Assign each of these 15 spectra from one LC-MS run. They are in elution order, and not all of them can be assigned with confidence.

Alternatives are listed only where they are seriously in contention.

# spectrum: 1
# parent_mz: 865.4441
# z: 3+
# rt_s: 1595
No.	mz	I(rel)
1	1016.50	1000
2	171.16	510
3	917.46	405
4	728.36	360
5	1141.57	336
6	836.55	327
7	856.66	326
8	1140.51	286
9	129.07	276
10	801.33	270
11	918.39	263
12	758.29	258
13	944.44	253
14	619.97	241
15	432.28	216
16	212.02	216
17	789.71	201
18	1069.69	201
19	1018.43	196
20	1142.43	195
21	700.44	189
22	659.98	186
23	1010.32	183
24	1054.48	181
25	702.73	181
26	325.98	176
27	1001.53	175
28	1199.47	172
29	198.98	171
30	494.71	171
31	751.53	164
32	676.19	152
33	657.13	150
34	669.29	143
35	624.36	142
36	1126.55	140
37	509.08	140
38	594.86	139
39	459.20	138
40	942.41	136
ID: VVNQGNGKDLDPNNIVLEQDERK, 90%
PTMs: none; Cleavages seen: 8 of 22; Protein's organism: Xenopus laevis; Measured neutral mass: 2593.310 Da
Fragment annotation: 129.07 is y1-H2O, 171.16 is a2, 198.98 is b2, 432.28 is y3, 459.20 is y7++, 509.08 is y8++, 669.29 is b7, 676.19 is b13++, 728.36 is y12++, 789.71 is b15++, 917.46 is y7, 918.39 is y7 iso1, 1016.50 is y8, 1140.51 is b11, 1141.57 is y20++

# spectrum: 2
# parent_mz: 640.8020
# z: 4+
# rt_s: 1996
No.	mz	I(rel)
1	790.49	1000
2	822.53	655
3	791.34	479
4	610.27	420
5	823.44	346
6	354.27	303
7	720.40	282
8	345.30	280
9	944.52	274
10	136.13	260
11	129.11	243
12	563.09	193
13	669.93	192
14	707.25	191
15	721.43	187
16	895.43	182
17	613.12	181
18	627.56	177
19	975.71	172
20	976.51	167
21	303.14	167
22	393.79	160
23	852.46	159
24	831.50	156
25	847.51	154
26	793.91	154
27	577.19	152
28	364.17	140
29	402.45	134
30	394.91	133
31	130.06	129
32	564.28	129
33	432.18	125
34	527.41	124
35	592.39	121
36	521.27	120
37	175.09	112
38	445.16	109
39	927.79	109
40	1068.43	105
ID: SGSGLHAPPLGM(ox)TNRPNMYMEQR, 99%
PTMs: oxidation on M12; Cleavages seen: 11 of 22; Protein's organism: Xenopus laevis; Measured neutral mass: 2559.179 Da
Fragment annotation: 136.13 is imm(Y), 175.09 is y1, 303.14 is y2, 354.27 is b8++, 432.18 is y3, 521.27 is b6-H2O, 563.09 is y4, 610.27 is b7, 669.93 is y10++, 707.25 is b8, 720.40 is y11++ or y18+++, 793.91 is y12++, 822.53 is y13++, 852.46 is b17++, 927.79 is y15++, 975.71 is y16++, 1068.43 is y8

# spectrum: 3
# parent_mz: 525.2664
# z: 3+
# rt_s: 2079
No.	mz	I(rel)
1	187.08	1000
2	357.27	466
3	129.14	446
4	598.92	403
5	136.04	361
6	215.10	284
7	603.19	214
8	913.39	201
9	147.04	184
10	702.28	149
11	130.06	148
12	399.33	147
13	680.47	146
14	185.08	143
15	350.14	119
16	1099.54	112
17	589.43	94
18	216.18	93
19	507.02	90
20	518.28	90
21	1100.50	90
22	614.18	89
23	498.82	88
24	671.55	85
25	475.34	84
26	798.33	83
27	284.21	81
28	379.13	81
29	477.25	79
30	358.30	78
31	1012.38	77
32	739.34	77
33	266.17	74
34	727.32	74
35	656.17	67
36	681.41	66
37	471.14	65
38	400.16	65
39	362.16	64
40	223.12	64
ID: TIYPSVDALHDSQK, 99%
PTMs: none; Cleavages seen: 11 of 13; Measured neutral mass: 1572.777 Da
Fragment annotation: 129.14 is y1-H2O, 136.04 is imm(Y), 147.04 is y1, 187.08 is a2, 215.10 is b2, 350.14 is a3, 362.16 is y3, 475.34 is b4, 477.25 is y4, 507.02 is y9++, 598.92 is y11++, 614.18 is y5, 680.47 is y12++, 727.32 is y6, 798.33 is y7, 913.39 is y8, 1012.38 is y9, 1099.54 is y10, 1100.50 is y10 iso1

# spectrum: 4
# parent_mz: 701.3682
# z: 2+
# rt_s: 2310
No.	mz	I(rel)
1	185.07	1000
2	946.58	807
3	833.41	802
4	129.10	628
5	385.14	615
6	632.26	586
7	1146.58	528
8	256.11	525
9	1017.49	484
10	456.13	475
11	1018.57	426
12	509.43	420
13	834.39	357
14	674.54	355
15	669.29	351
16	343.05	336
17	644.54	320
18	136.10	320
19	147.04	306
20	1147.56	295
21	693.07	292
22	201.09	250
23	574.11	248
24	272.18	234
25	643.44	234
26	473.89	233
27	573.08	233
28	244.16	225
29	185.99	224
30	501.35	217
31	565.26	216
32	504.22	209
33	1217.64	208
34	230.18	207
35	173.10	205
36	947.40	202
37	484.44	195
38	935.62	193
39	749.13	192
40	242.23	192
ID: (ac)-AAAEALSNKELSR, 99%
PTMs: acetylation on the N-terminus; Cleavages seen: 7 of 12; Protein's organism: Xenopus laevis; Measured neutral mass: 1400.722 Da
Fragment annotation: 185.07 is b2, 244.16 is y2-H2O, 256.11 is b3, 385.14 is b4, 456.13 is b5, 473.89 is y8++, 504.22 is y4, 509.43 is y9++, 574.11 is y10++, 632.26 is y5, 833.41 is y7, 834.39 is y7 iso1, 946.58 is y8, 947.40 is y8 iso1, 1017.49 is y9, 1146.58 is y10, 1147.56 is y10 iso1, 1217.64 is y11

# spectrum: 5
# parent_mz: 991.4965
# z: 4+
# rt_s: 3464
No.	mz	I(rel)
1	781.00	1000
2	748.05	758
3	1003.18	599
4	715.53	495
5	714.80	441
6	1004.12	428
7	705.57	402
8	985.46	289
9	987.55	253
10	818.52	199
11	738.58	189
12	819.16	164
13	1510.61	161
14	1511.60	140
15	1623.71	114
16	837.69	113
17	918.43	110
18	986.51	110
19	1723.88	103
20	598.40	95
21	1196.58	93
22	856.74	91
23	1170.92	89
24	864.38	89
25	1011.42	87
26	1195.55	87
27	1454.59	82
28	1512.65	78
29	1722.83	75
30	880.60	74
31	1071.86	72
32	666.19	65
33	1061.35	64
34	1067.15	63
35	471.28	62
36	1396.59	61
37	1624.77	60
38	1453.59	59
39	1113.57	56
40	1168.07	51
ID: TFRTERPVNSAAVSPIYDHVVLGGGQEAMDVTTTSTR, 90%
PTMs: none; Cleavages seen: 15 of 36; Protein's organism: Xenopus laevis; Measured neutral mass: 3961.957 Da
Fragment annotation: 666.19 is y6, 714.80 is b19+++, 715.53 is b13++, 748.05 is b20+++, 781.00 is b21+++, 818.52 is b22+++, 837.69 is b23+++, 856.74 is b24+++, 864.38 is b16++, 880.60 is y8, 918.43 is b26+++, 987.55 is b8, 1003.18 is b18++, 1011.42 is y9, 1067.15 is b30+++, 1071.86 is b19++, 1170.92 is b21++, 1396.59 is y13, 1453.59 is y14, 1510.61 is y15, 1511.60 is y15 iso1, 1623.71 is y16, 1624.77 is y16 iso1, 1722.83 is y17

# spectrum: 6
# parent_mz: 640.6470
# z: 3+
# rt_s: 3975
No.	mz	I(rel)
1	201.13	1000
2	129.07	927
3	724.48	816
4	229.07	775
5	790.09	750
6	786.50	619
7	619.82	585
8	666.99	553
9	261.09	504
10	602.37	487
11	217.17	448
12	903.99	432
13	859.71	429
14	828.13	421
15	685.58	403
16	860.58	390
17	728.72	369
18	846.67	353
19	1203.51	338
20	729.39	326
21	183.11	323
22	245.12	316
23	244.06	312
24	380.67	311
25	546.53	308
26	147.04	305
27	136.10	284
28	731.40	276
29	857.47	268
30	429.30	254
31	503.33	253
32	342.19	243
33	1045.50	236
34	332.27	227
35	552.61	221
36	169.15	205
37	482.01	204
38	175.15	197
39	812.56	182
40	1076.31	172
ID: LDLMDEGTDAKDILENK, 99%
PTMs: none; Cleavages seen: 12 of 16; Measured neutral mass: 1918.919 Da
Fragment annotation: 129.07 is y1-H2O, 147.04 is y1, 201.13 is a2, 229.07 is b2, 261.09 is y2, 342.19 is b3, 429.30 is b8-H2O++, 503.33 is y4, 602.37 is y11++, 666.99 is y12++, 724.48 is y13++, 731.40 is y6, 790.09 is y14++, 846.67 is y15++, 857.47 is b8-H2O, 859.71 is y7, 903.99 is y16++, 1045.50 is y9, 1203.51 is y11

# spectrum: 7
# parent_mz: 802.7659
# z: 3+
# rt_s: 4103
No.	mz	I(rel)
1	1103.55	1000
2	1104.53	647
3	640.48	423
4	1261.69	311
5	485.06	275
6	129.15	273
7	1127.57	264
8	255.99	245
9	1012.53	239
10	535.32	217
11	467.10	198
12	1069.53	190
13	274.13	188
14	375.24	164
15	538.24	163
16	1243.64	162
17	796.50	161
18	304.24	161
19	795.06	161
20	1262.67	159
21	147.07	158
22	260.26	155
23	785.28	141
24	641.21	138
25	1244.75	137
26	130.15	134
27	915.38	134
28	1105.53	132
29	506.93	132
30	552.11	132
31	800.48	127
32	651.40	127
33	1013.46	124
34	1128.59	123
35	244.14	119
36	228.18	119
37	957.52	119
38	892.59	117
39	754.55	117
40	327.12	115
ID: RMGLVDQLVDPLGPGLKSPEER, 90%
PTMs: none; Cleavages seen: 5 of 21; Measured neutral mass: 2405.276 Da
Fragment annotation: 129.15 is a1, 304.24 is y2, 327.12 is b3-H2O, 506.93 is b9++ or y9++, 535.32 is y10++, 640.48 is y12++, 795.06 is y15-H2O++, 800.48 is b7, 915.38 is y8, 1012.53 is y9 or b9, 1069.53 is y10, 1127.57 is b10, 1128.59 is b10 iso1, 1261.69 is y12-H2O, 1262.67 is y12-H2O iso1

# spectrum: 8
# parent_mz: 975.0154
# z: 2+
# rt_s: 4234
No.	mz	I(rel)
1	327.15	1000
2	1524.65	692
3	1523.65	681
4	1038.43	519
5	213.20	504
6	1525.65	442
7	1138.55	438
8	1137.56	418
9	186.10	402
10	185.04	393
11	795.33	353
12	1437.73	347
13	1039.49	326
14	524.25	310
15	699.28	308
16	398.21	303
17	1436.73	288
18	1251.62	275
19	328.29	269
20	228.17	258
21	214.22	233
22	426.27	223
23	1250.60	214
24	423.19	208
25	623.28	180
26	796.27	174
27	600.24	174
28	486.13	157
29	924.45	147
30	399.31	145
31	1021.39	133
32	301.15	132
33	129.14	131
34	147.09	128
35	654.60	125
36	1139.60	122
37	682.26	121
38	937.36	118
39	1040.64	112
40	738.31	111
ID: VLNVSGELVNEGDVTYIK, 99%
PTMs: none; Cleavages seen: 14 of 17; Measured neutral mass: 1948.016 Da
Fragment annotation: 129.14 is y1-H2O, 147.09 is y1, 185.04 is a2, 213.20 is b2, 327.15 is b3, 398.21 is a4, 423.19 is y3, 426.27 is b4, 524.25 is y4, 623.28 is y5, 682.26 is b7-NH3, 699.28 is b7, 738.31 is y6, 795.33 is y7, 796.27 is y7 iso1, 924.45 is y8, 1021.39 is y9-NH3, 1038.43 is y9, 1039.49 is y9 iso1, 1137.56 is y10, 1250.60 is y11, 1436.73 is y13, 1523.65 is y14, 1524.65 is y14 iso1

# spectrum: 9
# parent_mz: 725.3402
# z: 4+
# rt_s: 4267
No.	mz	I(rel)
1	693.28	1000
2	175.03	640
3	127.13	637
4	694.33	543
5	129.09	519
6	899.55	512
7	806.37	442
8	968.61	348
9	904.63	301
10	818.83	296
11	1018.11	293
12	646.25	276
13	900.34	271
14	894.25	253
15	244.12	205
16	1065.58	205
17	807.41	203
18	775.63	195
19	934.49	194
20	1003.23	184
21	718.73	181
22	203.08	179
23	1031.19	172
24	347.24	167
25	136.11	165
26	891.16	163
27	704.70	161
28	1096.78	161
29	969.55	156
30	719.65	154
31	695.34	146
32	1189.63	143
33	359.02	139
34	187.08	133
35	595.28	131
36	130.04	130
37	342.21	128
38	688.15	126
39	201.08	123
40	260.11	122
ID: AMDQDFGVVKEEISDDNAKLPCFNGR, 90%
PTMs: none; Cleavages seen: 8 of 25; Measured neutral mass: 2897.332 Da
Fragment annotation: 175.03 is y1 or a2, 203.08 is b2, 347.24 is y6++, 646.25 is y17+++, 693.28 is y6, 694.33 is y6 iso1, 718.73 is y13++, 775.63 is y14++ or b14++, 806.37 is y7, 807.41 is y7 iso1, 899.55 is y24+++, 904.63 is y16++, 934.49 is y8, 968.61 is y17++, 1018.11 is y18++

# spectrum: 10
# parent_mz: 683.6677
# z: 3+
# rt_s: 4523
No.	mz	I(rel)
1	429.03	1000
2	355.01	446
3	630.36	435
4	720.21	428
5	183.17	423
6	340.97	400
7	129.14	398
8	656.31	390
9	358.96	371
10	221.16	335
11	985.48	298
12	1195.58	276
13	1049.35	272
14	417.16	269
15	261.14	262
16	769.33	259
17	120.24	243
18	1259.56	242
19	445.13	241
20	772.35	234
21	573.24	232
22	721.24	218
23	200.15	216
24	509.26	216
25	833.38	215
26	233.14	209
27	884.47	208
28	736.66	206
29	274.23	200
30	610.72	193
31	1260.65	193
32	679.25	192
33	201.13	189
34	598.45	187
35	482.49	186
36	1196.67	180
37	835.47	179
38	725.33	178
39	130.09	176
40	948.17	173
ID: QADFVQTPITDIFGGHM(ox)R, 90%
PTMs: oxidation on M17; Cleavages seen: 7 of 17; Measured neutral mass: 2047.981 Da
Fragment annotation: 120.24 is imm(F), 200.15 is b2, 417.16 is y7++, 445.13 is b4-NH3, 573.24 is y5, 630.36 is y11++, 656.31 is b12-H2O++, 720.21 is y6, 721.24 is y6 iso1, 772.35 is b7-H2O, 833.38 is y7, 948.17 is y8, 1049.35 is y9, 1259.56 is y11, 1260.65 is y11 iso1

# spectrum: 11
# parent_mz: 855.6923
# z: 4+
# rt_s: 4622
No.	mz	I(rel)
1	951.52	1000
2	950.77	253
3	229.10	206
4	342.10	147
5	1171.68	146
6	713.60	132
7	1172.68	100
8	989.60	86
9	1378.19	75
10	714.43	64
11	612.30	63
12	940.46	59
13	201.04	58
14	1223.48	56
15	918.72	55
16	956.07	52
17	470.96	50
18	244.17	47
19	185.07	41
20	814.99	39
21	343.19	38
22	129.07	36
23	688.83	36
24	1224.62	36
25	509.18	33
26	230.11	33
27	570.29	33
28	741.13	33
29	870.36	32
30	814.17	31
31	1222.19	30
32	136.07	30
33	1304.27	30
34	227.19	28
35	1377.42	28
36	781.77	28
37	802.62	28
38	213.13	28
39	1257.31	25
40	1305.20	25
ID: VEILDPPSGAVPGDRITFQGFPGEPDKELNPK, 90%
PTMs: none; Cleavages seen: 9 of 31; Measured neutral mass: 3418.740 Da
Fragment annotation: 129.07 is y1-H2O, 201.04 is a2, 229.10 is b2, 244.17 is y2, 342.10 is b3, 570.29 is b5, 612.30 is y11++, 940.46 is y8, 950.77 is y27+++ or y17-NH3++, 989.60 is y28+++, 1171.68 is y21++, 1223.48 is y11, 1224.62 is y11 iso1, 1377.42 is y26++

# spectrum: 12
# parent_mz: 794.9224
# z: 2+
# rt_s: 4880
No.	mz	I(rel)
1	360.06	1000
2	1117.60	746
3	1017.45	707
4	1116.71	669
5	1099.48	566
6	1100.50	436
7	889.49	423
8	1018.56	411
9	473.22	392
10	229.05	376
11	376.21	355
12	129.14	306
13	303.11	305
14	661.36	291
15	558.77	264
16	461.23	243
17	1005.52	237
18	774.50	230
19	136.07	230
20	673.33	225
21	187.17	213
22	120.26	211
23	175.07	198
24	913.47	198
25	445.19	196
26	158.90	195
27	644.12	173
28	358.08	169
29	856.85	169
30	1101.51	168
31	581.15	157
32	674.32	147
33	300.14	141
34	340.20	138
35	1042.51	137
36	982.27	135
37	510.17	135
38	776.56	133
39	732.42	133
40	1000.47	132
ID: (ac)-MEGIVQDITVGTKR, 99%
PTMs: acetylation on the N-terminus; Cleavages seen: 9 of 13; Measured neutral mass: 1587.830 Da
Fragment annotation: 175.07 is y1, 303.11 is b2 or y2, 360.06 is b3, 445.19 is a4 or y8++, 461.23 is y4, 473.22 is b4, 558.77 is y10++, 644.12 is y12++, 661.36 is y6, 774.50 is y7, 889.49 is y8, 1000.47 is y9-NH3, 1017.45 is y9, 1018.56 is y9 iso1, 1116.71 is y10

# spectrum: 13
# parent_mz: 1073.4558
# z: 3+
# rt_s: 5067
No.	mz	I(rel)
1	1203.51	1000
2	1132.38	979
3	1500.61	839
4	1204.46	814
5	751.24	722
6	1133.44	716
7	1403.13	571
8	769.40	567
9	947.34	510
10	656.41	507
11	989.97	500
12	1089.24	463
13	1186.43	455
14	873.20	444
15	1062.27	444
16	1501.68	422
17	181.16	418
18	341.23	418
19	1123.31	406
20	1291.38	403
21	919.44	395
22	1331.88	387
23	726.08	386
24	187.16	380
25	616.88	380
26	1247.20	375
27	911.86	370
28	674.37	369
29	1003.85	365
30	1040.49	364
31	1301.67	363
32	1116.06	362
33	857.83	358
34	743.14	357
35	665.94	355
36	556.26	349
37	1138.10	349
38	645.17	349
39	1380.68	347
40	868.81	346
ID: TEGSGLEPEDGMDVETAPTVAGQFEDADVDH, 60%; alternatively something unlisted, 40%
Measured neutral mass: 3217.346 Da
Fragment annotation: 556.26 is y5, 674.37 is b7, 947.34 is y8, 1132.38 is y10, 1133.44 is y10 iso1, 1203.51 is y11 or b12, 1331.88 is b26++, 1500.61 is y14, 1501.68 is y14 iso1

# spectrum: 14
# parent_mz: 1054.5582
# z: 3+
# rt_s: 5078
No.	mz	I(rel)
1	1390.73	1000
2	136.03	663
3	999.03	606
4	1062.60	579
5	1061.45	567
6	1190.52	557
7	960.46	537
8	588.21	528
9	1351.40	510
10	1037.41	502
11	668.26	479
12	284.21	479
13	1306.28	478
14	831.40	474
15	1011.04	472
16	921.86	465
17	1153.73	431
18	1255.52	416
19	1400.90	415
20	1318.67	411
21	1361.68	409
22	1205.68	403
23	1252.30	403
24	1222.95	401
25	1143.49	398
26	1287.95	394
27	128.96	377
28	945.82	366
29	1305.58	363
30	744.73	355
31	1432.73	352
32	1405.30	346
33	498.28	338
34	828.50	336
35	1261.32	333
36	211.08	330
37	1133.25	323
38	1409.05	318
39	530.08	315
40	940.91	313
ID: LGLVGLSNTLAIEGTKYNIQSNCIAPTAGSR, 90%
PTMs: none; Cleavages seen: 6 of 30; Measured neutral mass: 3160.653 Da
Fragment annotation: 136.03 is imm(Y), 284.21 is b3, 588.21 is y6, 940.91 is y18++, 960.46 is y28+++, 1252.30 is b24++, 1287.95 is b25++, 1305.58 is y25++, 1361.68 is y26++

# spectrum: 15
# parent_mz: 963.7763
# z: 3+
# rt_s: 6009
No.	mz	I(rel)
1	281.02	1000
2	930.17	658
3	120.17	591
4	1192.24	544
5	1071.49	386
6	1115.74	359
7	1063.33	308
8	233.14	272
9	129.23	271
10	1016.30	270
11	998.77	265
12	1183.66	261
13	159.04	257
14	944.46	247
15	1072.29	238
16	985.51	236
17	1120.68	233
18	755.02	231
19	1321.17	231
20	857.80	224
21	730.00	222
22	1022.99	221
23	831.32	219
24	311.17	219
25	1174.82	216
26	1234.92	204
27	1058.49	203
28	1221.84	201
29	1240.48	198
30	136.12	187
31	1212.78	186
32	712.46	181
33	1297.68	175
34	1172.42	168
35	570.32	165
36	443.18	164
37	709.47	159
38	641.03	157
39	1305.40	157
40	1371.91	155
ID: WANANEGGSEPVNLLAEDRDEDLLFD, 60%; alternatively something unlisted, 40%
Measured neutral mass: 2888.307 Da
Fragment annotation: 120.17 is imm(F), 159.04 is imm(W), 281.02 is y2, 443.18 is b4, 1016.30 is b10, 1192.24 is b22++, 1212.78 is b12, 1305.40 is b24++

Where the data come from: Organism(s): Xenopus laevis. Proteins were subjected to digestion with trypsin. Peptides were fragmented with HCD and the spectra were recorded on Orbitrap Fusion. Fragments were measured at unit resolution, so match them within 0.5 m/z.